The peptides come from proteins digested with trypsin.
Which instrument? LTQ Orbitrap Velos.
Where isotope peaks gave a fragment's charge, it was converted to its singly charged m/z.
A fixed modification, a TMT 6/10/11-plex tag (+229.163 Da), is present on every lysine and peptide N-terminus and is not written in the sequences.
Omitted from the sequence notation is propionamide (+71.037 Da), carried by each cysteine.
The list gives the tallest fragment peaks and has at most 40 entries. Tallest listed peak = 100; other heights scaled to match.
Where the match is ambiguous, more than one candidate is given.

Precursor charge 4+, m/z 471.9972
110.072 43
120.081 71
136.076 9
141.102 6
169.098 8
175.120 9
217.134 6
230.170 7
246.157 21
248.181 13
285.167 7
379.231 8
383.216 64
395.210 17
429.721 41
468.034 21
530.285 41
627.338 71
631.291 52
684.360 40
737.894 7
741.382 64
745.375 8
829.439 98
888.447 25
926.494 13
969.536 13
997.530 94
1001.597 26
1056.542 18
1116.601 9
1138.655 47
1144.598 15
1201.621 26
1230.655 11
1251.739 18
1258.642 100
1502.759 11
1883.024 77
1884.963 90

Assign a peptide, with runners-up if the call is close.
GGVRDDPAFGGPFHAR
Match probability: 0.99
Could also be: none

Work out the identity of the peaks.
[(110.072, "imm H"), (120.081, "imm F"), (141.102, "int. PA-CO"), (169.098, "int. PA"), (175.120, "y1"), (230.170, "whole tag"), (246.157, "y2"), (383.216, "y3"), (530.285, "y4"), (627.338, "y5"), (684.360, "y6"), (741.382, "y7"), (829.439, "b6"), (888.447, "y8"), (926.494, "b7"), (969.536, "a8"), (997.530, "b8"), (1056.542, "y10"), (1116.601, "a9"), (1144.598, "b9"), (1201.621, "b10"), (1230.655, "a11"), (1258.642, "b11"), (1502.759, "b13"), (1884.963, "p")]

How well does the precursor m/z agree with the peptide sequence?
That is an error of +0.2 ppm, since the calculated m/z is 471.9971.

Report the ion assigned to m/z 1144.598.
m/z 1144.598 is b9: the first 9 residues (GGVRDDPAF), charge 1+.